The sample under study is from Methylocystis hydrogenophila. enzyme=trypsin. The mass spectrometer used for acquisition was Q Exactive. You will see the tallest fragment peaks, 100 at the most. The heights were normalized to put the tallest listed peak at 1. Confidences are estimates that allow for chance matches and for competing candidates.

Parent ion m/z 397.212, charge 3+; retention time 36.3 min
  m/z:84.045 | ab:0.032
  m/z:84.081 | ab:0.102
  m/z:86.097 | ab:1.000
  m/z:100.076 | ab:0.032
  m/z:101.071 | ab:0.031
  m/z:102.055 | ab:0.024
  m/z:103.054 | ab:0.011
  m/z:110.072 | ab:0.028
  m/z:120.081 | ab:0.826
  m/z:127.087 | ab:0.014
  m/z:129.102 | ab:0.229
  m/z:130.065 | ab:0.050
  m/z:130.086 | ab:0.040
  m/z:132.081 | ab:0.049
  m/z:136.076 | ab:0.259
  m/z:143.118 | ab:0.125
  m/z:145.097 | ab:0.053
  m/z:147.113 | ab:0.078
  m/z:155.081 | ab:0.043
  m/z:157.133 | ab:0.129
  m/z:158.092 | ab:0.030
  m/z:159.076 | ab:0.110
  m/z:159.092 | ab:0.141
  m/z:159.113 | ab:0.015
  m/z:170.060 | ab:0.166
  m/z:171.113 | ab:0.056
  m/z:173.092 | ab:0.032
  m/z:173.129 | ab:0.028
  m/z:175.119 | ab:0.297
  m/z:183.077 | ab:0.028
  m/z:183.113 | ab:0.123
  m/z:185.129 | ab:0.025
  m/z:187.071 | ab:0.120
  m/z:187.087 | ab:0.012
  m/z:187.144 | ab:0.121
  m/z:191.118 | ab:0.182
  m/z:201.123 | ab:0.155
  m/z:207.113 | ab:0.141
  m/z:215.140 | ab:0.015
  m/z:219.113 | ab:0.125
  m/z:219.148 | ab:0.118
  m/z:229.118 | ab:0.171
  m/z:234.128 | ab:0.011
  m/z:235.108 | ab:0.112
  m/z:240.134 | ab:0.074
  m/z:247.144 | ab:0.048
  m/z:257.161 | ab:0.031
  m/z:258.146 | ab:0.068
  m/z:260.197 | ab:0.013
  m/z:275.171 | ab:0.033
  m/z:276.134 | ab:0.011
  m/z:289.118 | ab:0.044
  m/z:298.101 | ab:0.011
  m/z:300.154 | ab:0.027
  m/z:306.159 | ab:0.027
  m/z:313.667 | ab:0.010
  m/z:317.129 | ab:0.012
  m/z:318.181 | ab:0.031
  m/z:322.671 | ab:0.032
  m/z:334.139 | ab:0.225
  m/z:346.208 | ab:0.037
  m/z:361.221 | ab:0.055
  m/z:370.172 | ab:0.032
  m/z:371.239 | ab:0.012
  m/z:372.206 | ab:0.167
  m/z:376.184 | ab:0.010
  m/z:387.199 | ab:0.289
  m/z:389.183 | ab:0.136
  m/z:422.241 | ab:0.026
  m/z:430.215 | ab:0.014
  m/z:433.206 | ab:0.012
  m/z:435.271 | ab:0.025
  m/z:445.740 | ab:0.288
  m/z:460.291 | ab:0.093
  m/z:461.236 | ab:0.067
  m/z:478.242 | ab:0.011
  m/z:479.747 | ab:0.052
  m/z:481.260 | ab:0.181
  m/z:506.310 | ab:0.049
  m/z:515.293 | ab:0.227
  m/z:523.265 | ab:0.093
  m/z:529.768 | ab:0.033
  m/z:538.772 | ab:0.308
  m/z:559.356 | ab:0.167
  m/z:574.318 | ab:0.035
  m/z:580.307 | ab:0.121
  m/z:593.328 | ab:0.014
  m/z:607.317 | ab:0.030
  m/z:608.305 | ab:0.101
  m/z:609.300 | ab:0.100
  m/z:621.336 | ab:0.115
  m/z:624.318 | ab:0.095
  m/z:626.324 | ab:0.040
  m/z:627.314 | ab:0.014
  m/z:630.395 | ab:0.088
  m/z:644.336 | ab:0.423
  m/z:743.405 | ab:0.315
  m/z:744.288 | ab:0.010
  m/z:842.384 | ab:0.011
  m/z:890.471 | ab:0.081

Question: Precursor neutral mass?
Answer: 1188.614 Da, i.e. (m/z − 1.00728) × 3.

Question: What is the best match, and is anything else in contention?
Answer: LDAFVEKPDR
Confidence in the match: almost certain

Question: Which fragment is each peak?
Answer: 175.119 y1; 387.199 y3; 515.293 y4; 644.336 y5; 322.671 y5++; 743.405 y6; 372.206 y6++; 890.471 y7; 445.740 y7++; 481.260 y8++; 538.772 y9++; 229.118 b2; 300.154 b3; 158.092 y1-NH3; 370.172 y3-NH3; 626.324 y5-H2O; 627.314 y5-NH3; 313.667 y5-H2O++; 529.768 y9-H2O++; 201.123 a2; 159.076 int(DA-CO); 187.071 int(DA); 191.118 int(AF-CO); 219.113 int(AF); 219.148 int(FV-CO); 240.134 int(EK-H2O); 247.144 int(FV); 258.146 int(EK); 318.181 int(AFV); 334.139 int(DAF); 376.184 int(FVE); 433.206 int(DAFV); 84.045 E-H2O immonium; 84.081 K-NH3 immonium; 86.097 L/I immonium; 102.055 E immonium; 120.081 F immonium

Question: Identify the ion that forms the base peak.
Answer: m/z 86.097 is assigned as L/I immonium, that is, the immonium ion of leucine or isoleucine.